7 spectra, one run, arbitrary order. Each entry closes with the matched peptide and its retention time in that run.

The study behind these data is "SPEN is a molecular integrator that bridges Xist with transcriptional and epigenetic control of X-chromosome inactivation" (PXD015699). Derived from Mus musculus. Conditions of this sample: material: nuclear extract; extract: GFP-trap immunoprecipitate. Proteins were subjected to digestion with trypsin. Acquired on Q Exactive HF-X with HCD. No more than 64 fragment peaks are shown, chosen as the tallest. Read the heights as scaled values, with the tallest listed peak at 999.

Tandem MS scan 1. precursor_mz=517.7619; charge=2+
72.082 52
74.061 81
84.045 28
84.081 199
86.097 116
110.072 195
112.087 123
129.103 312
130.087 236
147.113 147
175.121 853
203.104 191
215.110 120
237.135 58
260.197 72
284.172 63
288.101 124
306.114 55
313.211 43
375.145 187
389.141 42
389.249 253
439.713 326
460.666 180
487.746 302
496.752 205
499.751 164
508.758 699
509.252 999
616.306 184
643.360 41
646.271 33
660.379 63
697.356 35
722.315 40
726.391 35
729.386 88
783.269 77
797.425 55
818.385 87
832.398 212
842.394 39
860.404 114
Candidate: RRCDDLTR
Certainty: probable
Assigned peaks:
m/z 509.252: precursor-NH3++
m/z 175.121: y1
m/z 508.758: precursor-H2O++
m/z 439.713: y7++
m/z 389.249: y3
m/z 375.145: int. RCD
m/z 112.087: immonium R-NH3
m/z 86.097: immonium L/I
m/z 860.404: b7
m/z 74.061: immonium T
m/z 313.211: b2
m/z 722.315: y6
m/z 842.394: b7-H2O
m/z 646.271: b5
Probable second peptide in the scan: TTCLASSSHK [z=2] - y1 147.113, b2 203.104, y2 284.172, b3 306.114, y6 616.306, y7 729.386, y8 832.398
Retention time: 17.5 min

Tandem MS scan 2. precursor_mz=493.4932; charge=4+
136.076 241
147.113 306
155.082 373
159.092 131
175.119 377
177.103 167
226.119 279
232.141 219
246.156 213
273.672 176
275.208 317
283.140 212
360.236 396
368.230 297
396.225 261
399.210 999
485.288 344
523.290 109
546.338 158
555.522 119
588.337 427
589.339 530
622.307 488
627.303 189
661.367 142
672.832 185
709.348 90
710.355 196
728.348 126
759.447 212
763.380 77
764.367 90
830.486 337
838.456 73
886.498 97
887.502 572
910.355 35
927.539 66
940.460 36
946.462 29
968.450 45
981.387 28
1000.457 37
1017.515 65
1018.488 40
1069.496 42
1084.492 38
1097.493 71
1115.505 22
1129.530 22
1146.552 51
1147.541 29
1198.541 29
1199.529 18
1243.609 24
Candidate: RNQPMTPEAVRDNWEK
Certainty: secure
Assigned peaks:
m/z 399.210: b3
m/z 622.307: y10++
m/z 147.113: y1
m/z 283.140: y6+++
m/z 627.303: b5
m/z 672.832: y11++
m/z 159.092: immonium W
m/z 728.348: b6
m/z 1017.515: y8
m/z 1146.552: y9
m/z 1243.609: y10
m/z 1129.530: y9-NH3
Retention time: 36.4 min

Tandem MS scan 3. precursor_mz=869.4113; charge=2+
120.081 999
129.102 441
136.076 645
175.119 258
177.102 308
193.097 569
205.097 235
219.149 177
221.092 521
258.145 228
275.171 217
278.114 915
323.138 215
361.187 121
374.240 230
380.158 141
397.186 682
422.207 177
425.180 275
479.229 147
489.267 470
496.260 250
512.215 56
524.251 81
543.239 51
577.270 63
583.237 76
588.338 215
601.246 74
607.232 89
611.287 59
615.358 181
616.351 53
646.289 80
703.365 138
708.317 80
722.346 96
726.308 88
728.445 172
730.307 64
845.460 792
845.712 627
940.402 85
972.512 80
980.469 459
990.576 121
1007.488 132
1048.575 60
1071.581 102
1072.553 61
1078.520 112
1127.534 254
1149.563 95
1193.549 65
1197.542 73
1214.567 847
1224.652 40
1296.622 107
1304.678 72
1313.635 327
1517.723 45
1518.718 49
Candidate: GYGFVSFYNDVDVQK
Certainty: secure
Assigned peaks:
m/z 120.081: immonium F
m/z 278.114: b3
m/z 1214.567: y10
m/z 397.186: a4
m/z 136.076: immonium Y
m/z 193.097: a2
m/z 221.092: b2
m/z 489.267: y4
m/z 980.469: y8
m/z 129.102: y1-H2O
m/z 1313.635: y11
m/z 177.102: int. GF-CO
m/z 425.180: b4
m/z 1127.534: y9
m/z 205.097: int. GF
m/z 374.240: y3
m/z 258.145: y2-NH3
m/z 275.171: y2
m/z 588.338: y5
m/z 703.365: y6
m/z 1296.622: y11-NH3
m/z 722.346: y12-NH3++
m/z 524.251: b5
m/z 1197.542: y10-NH3
m/z 611.287: b6
m/z 512.215: int. SFYN
m/z 1518.718: y13 13C
m/z 1517.723: y13
Retention time: 73.3 min

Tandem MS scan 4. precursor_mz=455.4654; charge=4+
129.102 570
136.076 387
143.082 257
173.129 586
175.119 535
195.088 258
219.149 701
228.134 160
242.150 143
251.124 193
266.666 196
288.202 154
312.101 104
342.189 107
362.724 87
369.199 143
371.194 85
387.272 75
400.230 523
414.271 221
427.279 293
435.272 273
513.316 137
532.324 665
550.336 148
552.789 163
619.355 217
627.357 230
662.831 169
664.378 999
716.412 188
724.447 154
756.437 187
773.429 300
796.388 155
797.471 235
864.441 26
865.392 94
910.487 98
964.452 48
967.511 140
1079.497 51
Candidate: ESMFGYHGHGPSPFLR
Certainty: secure
Assigned peaks:
m/z 532.324: y4
m/z 175.119: y1
m/z 136.076: immonium Y
m/z 773.429: y7
m/z 435.272: y3
m/z 619.355: y5
m/z 266.666: y4++
m/z 716.412: y6
m/z 662.831: y12++
m/z 552.789: y10++
m/z 288.202: y2
m/z 967.511: y9
m/z 910.487: y8
Retention time: 50.2 min

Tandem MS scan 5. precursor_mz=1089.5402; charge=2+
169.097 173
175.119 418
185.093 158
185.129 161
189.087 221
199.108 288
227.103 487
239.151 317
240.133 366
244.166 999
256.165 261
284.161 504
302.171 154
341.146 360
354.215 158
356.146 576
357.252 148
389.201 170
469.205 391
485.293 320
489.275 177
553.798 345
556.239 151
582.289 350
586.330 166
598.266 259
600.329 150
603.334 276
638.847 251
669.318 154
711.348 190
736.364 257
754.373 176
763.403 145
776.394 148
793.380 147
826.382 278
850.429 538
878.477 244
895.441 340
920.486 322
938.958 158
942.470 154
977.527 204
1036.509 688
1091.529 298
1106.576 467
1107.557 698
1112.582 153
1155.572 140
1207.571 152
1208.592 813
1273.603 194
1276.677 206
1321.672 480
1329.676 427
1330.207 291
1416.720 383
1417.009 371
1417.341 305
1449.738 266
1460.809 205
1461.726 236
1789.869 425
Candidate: STLSPDQQLTAWSYDQLPK
Certainty: secure
Assigned peaks:
m/z 244.166: y2
m/z 1208.592: y10
m/z 1107.557: y9
m/z 1036.509: y8
m/z 850.429: y7
m/z 284.161: b3-H2O
m/z 1321.672: y11
m/z 1789.869: y15
m/z 469.205: int. PDQQ
m/z 341.146: int. PDQ
m/z 582.289: int. PDQQL
m/z 895.441: y15++
m/z 1449.738: y12
m/z 189.087: b2
m/z 389.201: b4
m/z 938.958: y16++
m/z 302.171: b3
m/z 600.329: y5
m/z 357.252: y3
m/z 763.403: y6
Retention time: 77.3 min

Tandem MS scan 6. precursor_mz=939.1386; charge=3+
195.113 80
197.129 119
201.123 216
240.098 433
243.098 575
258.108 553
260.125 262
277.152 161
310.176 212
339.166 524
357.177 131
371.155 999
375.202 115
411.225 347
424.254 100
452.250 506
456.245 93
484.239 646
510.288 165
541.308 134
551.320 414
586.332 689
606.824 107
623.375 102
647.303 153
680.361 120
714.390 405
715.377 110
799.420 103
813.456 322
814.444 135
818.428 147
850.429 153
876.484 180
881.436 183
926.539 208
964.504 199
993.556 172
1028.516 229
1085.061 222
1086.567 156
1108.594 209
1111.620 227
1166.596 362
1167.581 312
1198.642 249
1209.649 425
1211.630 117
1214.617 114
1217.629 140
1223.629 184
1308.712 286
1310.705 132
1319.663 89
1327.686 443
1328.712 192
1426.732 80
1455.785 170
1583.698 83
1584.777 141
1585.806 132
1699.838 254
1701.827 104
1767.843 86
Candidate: (+42.01)-AEQLYLENIDEFVTDQNKIVTYK
Certainty: secure
Assigned peaks:
m/z 371.155: b3
m/z 484.239: b4
m/z 243.098: b2
m/z 339.166: int. LEN-H2O
m/z 1209.649: y10
m/z 1166.596: y19++
m/z 411.225: y3
m/z 1308.712: y11
m/z 1699.838: y14
m/z 1028.516: y17++
m/z 1085.061: y18++
m/z 310.176: y2
m/z 1108.594: y9
m/z 1455.785: y12
m/z 510.288: y4
m/z 850.429: y14++
m/z 647.303: b5
m/z 357.177: int. LEN
m/z 1214.617: y20-NH3++
m/z 623.375: y5
m/z 424.254: y7-H2O++
m/z 456.245: a4
Retention time: 100.2 min

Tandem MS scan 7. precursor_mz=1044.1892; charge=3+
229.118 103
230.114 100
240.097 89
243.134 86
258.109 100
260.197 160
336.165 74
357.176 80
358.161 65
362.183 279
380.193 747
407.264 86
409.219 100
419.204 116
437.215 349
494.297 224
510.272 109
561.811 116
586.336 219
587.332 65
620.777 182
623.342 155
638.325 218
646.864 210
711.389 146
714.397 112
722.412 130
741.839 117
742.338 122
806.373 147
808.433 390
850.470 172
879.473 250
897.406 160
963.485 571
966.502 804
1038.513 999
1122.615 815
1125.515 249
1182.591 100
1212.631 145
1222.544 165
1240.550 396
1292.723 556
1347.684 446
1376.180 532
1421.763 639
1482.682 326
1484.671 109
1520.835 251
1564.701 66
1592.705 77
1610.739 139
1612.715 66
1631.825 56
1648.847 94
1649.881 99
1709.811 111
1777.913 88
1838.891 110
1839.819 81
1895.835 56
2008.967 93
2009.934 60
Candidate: ELHGPFSEVEDLEQVEGISGKQVESFLK
Certainty: secure
Assigned peaks:
m/z 1038.513: precursor-NH3+++
m/z 1122.615: y10
m/z 380.193: b3
m/z 1421.763: y13
m/z 963.485: y26+++
m/z 1292.723: y12
m/z 1376.180: y25++
m/z 1347.684: y24++
m/z 1240.550: b11
m/z 437.215: b4
m/z 1482.682: b13
m/z 362.183: b3-H2O
m/z 1520.835: y14
m/z 1125.515: b10
m/z 494.297: y4
m/z 646.864: y12++
m/z 620.777: b11++
m/z 850.470: y7
m/z 1222.544: b11-H2O
m/z 897.406: b8
m/z 260.197: y2
m/z 623.342: y5
m/z 711.389: y13++
m/z 1610.739: b14
m/z 722.412: y6
m/z 742.338: b13++ 13C
m/z 741.839: b13++
m/z 561.811: y10++
m/z 419.204: b4-H2O
m/z 1709.811: b15
m/z 229.118: int. EV
m/z 409.219: a4
m/z 230.114: int. EQ-CO
m/z 258.109: int. EQ
m/z 2008.967: b18
m/z 240.097: int. EQ-H2O
m/z 1777.913: y16
m/z 407.264: y3
m/z 243.134: b2
m/z 357.176: int. EQV
m/z 1592.705: b14-H2O
m/z 358.161: int. EVE
Retention time: 84.7 min